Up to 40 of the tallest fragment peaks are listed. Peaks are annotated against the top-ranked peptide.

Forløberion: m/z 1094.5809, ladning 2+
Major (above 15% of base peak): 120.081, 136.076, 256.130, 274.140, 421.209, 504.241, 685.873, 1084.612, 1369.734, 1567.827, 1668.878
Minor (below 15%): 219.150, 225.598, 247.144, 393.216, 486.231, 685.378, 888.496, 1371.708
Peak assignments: 120.081 = F immonium; 219.150 = int. VF-CO; 247.144 = int. VF; 256.130 = b3-H2O; 274.140 = b3; 393.216 = a4; 421.209 = b4; 888.496 = y7; 1084.612 = y9; 1369.734 = y12; 1567.827 = y14; 1668.878 = y15
Top hit: SSVFVTPTPGMPVSQIWVQK
Estimated probability: 90%
Modified residues: none | Calculated mass: 2187.1398 Da | Error: +3.4 ppm | Intensity explained: 82% | Cleavages seen: 7 of 19 | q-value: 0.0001 | Protein: Coatomer subunit alpha (LOC101264027, A0A3Q7H772) | Location: 900-919 | Taxon: Solanum lycopersicum | Observed mass: 2187.147 Da

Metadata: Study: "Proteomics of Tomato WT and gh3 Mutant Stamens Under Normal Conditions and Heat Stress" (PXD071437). The biological material was derived from Solanum lycopersicum. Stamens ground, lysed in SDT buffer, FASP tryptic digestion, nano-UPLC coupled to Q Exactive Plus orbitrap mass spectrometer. The sample: strain: Micro-Tom; material: stamens from 10 mm floral buds. The sample was digested using trypsin.